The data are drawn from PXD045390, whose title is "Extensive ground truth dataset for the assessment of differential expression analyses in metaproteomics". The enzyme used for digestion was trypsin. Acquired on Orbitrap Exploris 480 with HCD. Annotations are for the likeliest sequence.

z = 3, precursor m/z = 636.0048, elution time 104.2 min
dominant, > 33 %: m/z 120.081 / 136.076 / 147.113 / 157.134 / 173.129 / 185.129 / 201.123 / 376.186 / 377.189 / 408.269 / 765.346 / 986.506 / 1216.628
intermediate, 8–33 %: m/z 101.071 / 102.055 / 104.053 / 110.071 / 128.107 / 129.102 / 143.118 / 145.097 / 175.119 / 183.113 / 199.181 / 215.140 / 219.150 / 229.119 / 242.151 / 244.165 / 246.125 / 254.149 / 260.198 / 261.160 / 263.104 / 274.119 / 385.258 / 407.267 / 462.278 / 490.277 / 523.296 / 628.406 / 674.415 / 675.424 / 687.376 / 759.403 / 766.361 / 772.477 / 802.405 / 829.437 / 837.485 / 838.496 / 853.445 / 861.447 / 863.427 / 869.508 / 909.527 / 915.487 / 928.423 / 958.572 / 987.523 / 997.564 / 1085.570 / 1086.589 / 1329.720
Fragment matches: 147.113 (y1), 244.165 (y2), 687.376 (y6), 802.405 (y7), 915.487 (y8), 986.506 (y9), 1085.570 (y10), 1216.628 (y11), 1329.720 (y12), 853.445 (y16++), 201.123 (b2), 129.102 (y1-H2O), 183.113 (b2-H2O), 254.149 (b3-H2O), 1086.589 (b11-H2O), 173.129 (a2), 102.055 (imm(E)), 104.053 (imm(M)), 120.081 (imm(F))
Sequence: VTAGTFIMVALDEEGKPK
Reliability: 99%
Alternative assignments: none in contention
Modifications: none; Chemical formula: C85H140N20O27S; Calculated mass: 1904.9918 Da; Order not fixed by the main ion series: V1-T2, A3-F6, E13-K16